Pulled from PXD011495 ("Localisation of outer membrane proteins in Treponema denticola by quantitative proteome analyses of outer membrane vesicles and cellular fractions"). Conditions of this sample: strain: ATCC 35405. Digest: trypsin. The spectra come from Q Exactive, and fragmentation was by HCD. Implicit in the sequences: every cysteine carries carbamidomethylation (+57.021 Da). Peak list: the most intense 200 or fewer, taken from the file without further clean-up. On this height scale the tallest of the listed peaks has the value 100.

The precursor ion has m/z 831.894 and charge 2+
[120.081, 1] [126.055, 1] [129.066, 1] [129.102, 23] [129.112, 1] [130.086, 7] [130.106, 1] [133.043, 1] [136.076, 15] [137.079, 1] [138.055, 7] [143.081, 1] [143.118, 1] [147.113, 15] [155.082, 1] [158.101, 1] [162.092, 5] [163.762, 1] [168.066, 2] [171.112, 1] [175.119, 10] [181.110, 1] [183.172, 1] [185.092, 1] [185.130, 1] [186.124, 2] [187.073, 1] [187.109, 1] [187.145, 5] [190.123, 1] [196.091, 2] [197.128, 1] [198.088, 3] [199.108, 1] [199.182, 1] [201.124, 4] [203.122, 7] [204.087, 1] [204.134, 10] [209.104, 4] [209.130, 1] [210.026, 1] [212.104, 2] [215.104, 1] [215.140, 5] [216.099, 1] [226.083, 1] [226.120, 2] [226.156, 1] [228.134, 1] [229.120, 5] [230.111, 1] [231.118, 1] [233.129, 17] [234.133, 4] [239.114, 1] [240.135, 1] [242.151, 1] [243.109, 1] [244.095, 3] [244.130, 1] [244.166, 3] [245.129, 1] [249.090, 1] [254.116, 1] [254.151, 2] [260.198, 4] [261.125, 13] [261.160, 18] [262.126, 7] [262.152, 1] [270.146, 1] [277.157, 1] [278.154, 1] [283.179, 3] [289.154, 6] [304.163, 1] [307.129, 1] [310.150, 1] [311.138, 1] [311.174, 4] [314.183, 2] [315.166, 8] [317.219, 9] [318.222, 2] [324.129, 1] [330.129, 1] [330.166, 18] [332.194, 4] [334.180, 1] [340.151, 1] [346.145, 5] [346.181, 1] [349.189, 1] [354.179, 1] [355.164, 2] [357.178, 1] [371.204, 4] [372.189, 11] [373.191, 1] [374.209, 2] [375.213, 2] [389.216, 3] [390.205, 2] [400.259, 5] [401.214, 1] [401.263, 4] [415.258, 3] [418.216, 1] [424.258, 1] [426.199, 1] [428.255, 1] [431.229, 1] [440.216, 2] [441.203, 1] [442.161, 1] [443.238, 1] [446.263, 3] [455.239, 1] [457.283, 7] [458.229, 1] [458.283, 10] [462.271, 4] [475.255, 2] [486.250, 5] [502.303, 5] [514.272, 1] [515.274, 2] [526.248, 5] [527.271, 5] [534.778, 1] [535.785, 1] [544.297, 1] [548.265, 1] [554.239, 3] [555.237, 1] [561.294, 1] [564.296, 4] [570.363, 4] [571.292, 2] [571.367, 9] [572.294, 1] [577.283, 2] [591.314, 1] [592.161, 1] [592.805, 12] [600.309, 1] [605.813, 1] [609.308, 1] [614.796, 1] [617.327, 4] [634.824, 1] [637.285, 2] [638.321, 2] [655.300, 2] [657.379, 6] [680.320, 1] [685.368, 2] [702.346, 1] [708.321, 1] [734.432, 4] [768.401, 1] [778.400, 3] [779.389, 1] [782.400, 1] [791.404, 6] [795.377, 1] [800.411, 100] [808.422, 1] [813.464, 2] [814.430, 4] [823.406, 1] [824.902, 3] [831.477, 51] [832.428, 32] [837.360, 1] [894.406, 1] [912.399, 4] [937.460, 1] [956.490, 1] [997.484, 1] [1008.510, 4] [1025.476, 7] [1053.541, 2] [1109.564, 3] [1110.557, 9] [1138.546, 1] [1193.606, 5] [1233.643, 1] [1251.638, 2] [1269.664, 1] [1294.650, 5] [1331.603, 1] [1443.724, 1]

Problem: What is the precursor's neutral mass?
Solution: 1661.773 Da, i.e. (m/z − 1.00728) × 2.

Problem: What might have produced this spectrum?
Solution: {"MVDAHTAEGLYE(+14.02)QGK": "highly likely, 90%"}

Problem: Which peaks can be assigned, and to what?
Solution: 129.10 y1-18, 147.11 y1, 136.08 immonium Y, 204.13 y2, 315.17 y3-17, 1025.48 b10, 130.09 y1-17, 203.12 a2, 791.40 y7-17, 346.15 b3, 526.25 a5, 912.40 b9, 1008.51 y9, 332.19 y3, 554.24 b5, 1109.56 y10, 655.30 b6, 314.18 y3-18, 475.26 y4, 186.12 y2-18, 638.32 y5, 637.29 b6-18, 458.23 y4-17, 231.12 b2, 1331.60 b12, 997.48 a10, 837.36 b8-18, 808.42 y7, 937.46 y8, 137.08 immonium Y M+1, 708.32 b7-18, 187.11 y2-17, 555.24 b5 M+1, 130.11 y1-18 M+1, 614.80 y11-18^2

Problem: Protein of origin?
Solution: Glycine reductase complex protein GrdC (grdC, Q73R51), residues 152 to 166.